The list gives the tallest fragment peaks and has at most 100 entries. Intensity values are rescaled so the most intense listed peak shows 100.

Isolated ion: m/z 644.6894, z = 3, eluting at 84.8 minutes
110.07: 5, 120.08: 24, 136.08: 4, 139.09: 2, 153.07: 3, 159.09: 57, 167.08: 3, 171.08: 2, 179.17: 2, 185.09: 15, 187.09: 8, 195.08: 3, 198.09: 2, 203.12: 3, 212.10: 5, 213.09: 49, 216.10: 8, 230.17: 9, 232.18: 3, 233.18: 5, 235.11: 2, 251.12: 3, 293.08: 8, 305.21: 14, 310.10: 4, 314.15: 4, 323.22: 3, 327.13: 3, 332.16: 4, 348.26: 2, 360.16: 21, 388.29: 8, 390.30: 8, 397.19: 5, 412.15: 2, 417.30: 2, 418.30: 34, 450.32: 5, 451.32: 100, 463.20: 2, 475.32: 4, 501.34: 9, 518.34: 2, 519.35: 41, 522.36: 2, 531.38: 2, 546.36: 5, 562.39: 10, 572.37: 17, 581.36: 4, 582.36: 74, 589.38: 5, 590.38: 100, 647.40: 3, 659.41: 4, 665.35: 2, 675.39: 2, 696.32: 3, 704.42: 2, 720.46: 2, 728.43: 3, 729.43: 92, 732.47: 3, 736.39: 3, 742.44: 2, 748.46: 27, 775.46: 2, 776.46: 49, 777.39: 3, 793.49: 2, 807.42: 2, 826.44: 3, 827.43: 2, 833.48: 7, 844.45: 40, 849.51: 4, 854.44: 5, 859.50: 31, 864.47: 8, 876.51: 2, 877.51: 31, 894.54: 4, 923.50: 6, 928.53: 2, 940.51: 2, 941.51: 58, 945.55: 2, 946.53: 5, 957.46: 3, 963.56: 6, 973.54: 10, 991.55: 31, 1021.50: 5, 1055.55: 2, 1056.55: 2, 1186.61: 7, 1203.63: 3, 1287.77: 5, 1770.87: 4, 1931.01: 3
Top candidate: (+304.21)-LTAWTNPDFMK(+304.21) (99%)
Formula: C77[13C]14H140N16[15N]4O23S; Calculated mass: 1931.0472 Da; Cleavages seen: 10 of 10; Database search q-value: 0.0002; Protein: Serpin family B member 9 (Serpinb9, A0A8I6A0T8); Position in protein: 273-283; Species: Rattus norvegicus
Labelled peaks:
120.08 immonium F
159.09 immonium W
185.09 int. PD-CO
198.09 int. TN-H2O
212.10 int. NP
213.09 int. PD
216.10 int. TN
305.21 intact tag
327.13 int. NPD
360.16 int. PDF
390.30 a1
418.30 b1
451.32 y1
501.34 b2-H2O
519.35 b2
562.39 a3
572.37 b3-H2O
582.36 y2
590.38 b3
729.43 y3
748.46 a4
776.46 b4
826.44 y4-H2O
827.43 y4-NH3
844.45 y4
849.51 a5
859.50 b5-H2O
877.51 b5
923.50 y5-H2O
941.51 y5
963.56 a6
973.54 b6-H2O
991.55 b6
1055.55 y6
1056.55 y6 iso1
1186.61 b8-NH3
1203.63 b8

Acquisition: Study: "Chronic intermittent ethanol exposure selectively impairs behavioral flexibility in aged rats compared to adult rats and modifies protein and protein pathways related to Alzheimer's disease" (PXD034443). The sample analysed here came from Rattus norvegicus. Sample conditions: material: hippocampus; time: aged (70 weeks old at start); tmt mix: ethanol gavage and water gavage rats; fraction: 16. Digestion protease: trypsin. The instrument used was Q Exactive HF.